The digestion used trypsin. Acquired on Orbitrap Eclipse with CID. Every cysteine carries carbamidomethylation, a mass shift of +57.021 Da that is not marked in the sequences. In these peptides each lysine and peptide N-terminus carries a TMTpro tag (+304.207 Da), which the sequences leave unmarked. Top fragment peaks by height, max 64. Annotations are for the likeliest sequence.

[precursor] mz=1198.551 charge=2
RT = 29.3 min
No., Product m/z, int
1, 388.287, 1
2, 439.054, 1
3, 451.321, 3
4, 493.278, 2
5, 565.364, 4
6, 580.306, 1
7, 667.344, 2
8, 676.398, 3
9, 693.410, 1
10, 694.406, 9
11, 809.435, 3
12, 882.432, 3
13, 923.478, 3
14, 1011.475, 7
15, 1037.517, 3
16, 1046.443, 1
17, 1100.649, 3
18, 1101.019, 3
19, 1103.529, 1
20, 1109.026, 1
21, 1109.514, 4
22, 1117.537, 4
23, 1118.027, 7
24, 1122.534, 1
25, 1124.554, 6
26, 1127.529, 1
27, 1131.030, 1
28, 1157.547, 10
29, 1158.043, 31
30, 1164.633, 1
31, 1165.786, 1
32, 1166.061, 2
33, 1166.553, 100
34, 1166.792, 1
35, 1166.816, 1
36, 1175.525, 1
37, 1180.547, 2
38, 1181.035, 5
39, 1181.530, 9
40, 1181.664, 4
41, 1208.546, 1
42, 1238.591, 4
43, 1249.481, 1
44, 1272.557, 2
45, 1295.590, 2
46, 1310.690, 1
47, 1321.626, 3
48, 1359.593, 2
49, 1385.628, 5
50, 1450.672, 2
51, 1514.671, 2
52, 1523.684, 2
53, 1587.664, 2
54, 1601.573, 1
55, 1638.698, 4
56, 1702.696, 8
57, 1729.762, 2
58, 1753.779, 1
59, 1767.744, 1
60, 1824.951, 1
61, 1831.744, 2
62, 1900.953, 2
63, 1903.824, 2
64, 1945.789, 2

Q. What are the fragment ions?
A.
451.321	y1
493.278	b2
565.364	y2
580.306	b3
667.344	b4
676.398	y3-H2O
694.406	y3
809.435	y4
882.432	b6
923.478	y5
1011.475	b7
1037.517	y6
1124.554	y7
1166.553	precursor-CH4SO^2
1238.591	y8
1272.557	b9
1295.590	b10-CH4SO
1321.626	y9-CH4SO
1359.593	b10
1385.628	y9
1450.672	y10-CH4SO
1514.671	y10
1587.664	b12
1638.698	b13-CH4SO
1702.696	b13
1729.762	y12
1767.744	b14-CH4SO
1831.744	b14
1903.824	y14
1945.789	b15

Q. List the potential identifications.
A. GMSSSQEM[Oxidation]NSNNDENK
Posterior probability: 99%

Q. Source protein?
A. Surface protein P113 (P113, Q8ILP3), residues 249 to 264.

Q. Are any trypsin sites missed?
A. Missed cleavages: none.

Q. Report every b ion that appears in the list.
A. b2, b3, b4, b6, b7, b9, b10, b12, b13, b14 and b15.